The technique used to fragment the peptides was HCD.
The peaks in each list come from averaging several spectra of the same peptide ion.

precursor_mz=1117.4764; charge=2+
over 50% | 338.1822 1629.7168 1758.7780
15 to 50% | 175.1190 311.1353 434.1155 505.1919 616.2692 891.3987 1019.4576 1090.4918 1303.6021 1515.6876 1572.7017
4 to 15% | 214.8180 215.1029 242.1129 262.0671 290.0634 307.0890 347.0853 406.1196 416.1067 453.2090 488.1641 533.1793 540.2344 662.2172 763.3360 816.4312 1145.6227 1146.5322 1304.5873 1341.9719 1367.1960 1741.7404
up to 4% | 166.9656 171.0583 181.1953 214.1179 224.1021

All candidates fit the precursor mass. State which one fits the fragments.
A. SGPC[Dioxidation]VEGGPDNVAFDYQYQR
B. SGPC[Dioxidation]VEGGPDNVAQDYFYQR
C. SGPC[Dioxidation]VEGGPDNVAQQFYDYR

SGPC[Dioxidation]VEGGPDNVAQQFYDYR, candidate C.

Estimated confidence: high, 99%
Peaks accounted for: {"y1": 175.1190, "a3": 214.1179, "b3-18": 224.1021, "b3": 242.1129, "int(FY)": 311.1353, "y2": 338.1822, "y3": 453.2090, "y4": 616.2692, "y5": 763.3360, "y6": 891.3987, "y7": 1019.4576, "y8": 1090.4918, "y10": 1303.6021, "y10+i": 1304.5873, "y12": 1515.6876, "y13": 1572.7017, "y14": 1629.7168, "y15-17": 1741.7404, "y15": 1758.7780}